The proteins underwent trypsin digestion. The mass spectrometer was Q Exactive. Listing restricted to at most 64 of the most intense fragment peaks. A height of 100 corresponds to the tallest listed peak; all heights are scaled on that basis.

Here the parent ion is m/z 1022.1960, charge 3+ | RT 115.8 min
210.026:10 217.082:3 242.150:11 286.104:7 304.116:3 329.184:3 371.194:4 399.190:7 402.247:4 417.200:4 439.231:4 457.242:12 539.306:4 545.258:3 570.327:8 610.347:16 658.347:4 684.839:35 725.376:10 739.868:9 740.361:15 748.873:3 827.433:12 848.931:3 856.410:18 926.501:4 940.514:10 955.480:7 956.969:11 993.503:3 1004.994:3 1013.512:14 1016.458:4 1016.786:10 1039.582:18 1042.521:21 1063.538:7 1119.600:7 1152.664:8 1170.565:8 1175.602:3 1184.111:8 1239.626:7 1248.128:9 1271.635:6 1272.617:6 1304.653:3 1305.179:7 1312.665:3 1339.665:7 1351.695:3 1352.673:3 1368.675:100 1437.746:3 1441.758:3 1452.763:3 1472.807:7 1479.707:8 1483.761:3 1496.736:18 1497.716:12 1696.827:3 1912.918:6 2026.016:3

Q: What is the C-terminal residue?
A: Arginine, written R.

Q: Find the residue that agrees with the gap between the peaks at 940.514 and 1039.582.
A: For a gap of 99.068, the match is valine (V), with residue mass 99.068.

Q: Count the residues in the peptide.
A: The peptide is 28 residues long.

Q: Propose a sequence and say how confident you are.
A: IAGSQLQELVITDSIQPTQSVMDAHNIR (0.99)

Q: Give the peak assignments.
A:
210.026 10 n/a
217.082 3 internal TD
242.150 11 b3
286.104 7 internal TDS-H2O
304.116 3 internal TDS
329.184 3 b4
371.194 4 internal LQE
399.190 7 n/a
402.247 4 y3
417.200 4 internal ITDS
439.231 4 b5-H2O
457.242 12 b5
539.306 4 y4
545.258 3 n/a
570.327 8 b6
610.347 16 y5
658.347 4 n/a
684.839 35 y12(2+)
725.376 10 y6
739.868 9 y13-H2O(2+)
740.361 15 y13-NH3(2+)
748.873 3 y13(2+)
827.433 12 b8
848.931 3 y15(2+)
856.410 18 y7
926.501 4 n/a
940.514 10 b9
955.480 7 y8
956.969 11 y17(2+)
993.503 3 n/a
1004.994 3 y18-NH3(2+)
1013.512 14 y18(2+)
1016.458 4 n/a
1016.786 10 n/a
1039.582 18 b10
1042.521 21 y9
1063.538 7 n/a
1119.600 7 y20(2+)
1152.664 8 b11
1170.565 8 y10
1175.602 3 y21-NH3(2+)
1184.111 8 y21(2+)
1239.626 7 y22-NH3(2+)
1248.128 9 y22(2+)
1271.635 6 y11
1272.617 6 n/a
1304.653 3 n/a
1305.179 7 n/a
1312.665 3 n/a
1339.665 7 n/a
1351.695 3 b13-NH3
1352.673 3 n/a
1368.675 100 y12
1437.746 3 b14-H2O
1441.758 3 n/a
1452.763 3 n/a
1472.807 7 n/a
1479.707 8 y13-NH3
1483.761 3 n/a
1496.736 18 y13
1497.716 12 n/a
1696.827 3 y15
1912.918 6 y17
2026.016 3 y18

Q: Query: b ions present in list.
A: b3, b4, b5, b6, b8, b9, b10 and b11.

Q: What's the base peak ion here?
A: m/z 1368.675 is identified as y12, representing the last 12 residues (PTQSVMDAHNIR), charge 1+.

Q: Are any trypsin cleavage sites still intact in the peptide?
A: Missed cleavages: none.